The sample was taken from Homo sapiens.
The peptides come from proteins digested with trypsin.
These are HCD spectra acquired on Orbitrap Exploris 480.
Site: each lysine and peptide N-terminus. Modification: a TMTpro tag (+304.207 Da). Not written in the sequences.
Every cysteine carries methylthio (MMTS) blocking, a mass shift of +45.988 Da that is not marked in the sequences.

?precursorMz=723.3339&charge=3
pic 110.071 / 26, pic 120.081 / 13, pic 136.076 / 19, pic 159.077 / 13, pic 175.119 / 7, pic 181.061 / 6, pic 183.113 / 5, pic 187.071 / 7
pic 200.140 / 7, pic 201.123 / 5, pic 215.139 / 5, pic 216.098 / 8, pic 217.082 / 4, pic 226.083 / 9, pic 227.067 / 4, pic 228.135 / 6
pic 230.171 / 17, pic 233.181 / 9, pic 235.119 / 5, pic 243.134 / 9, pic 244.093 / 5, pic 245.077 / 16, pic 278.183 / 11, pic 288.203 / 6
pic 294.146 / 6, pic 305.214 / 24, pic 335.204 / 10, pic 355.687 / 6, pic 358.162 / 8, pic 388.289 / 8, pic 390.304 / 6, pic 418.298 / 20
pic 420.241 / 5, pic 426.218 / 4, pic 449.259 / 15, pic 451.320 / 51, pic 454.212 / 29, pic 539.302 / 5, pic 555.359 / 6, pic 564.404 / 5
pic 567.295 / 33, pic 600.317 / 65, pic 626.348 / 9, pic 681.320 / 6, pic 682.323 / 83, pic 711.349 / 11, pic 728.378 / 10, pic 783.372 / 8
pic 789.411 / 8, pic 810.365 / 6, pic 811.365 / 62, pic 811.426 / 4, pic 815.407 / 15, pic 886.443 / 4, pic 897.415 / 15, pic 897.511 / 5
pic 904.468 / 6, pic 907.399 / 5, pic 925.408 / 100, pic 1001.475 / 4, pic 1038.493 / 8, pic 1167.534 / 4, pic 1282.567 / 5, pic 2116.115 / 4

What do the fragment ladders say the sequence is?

Charge 3+ and m/z 723.3339 put the neutral mass of the precursor at 2166.980 Da.

y ions: C-terminus first, starting mass water plus a proton (19.018):
y1 451.320: +432.302 = K(+304.21)
y2 600.317: +148.997 = C(+45.99)
y3 728.378: +128.061 = Q
y4 815.407: +87.029 = S
y5 886.443: +71.036 = A
y6 1001.475: +115.032 = D
From: last y ion; to: whole peptide (MH+); difference: 1166.51 = a stretch that the mass alone does not identify

Beginning at a proton (1.007), read the b ions from the N-terminus:
b1 454.212: +453.205 = C(+45.99) with the terminal +304.21
b2 567.295: +113.083 = L/I
b3 682.323: +115.028 = D
b4 811.365: +129.042 = E
b5 925.408: +114.043 = N
b6 1038.493: +113.085 = L/I
b7 1167.534: +129.041 = E
b8 1282.567: +115.033 = D

The peptide that matches is CLDENLEDASQCK, with a calculated mass of 2166.991 Da. These steps cannot tell L from I.

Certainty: 99%
Fragment annotation: internal-AS = 159.077 | internal-DA = 187.071 | internal-NL-CO = 200.140 | internal-LE-CO = 215.139 | internal-SQ = 216.098 | internal-DE-CO = 217.082 | internal-EN-H2O = 226.083 | internal-DE-H2O = 227.067 | internal-NL = 228.135 | internal-LE = 243.134 | internal-EN = 244.093 | internal-DE = 245.077 | whole tag = 305.214 | internal-LDE = 358.162 | a1 = 426.218 | y1 = 451.320 | b1 = 454.212 | a2 = 539.302 | b2 = 567.295 | y2 = 600.317 | b3 = 682.323 | y3-NH3 = 711.349 | y3 = 728.378 | a4 = 783.372 | b4 = 811.365 | y4 = 815.407 | y5 = 886.443 | a5 = 897.415 | b5-H2O = 907.399 | b5 = 925.408 | y6 = 1001.475 | b6 = 1038.493 | b7 = 1167.534 | b8 = 1282.567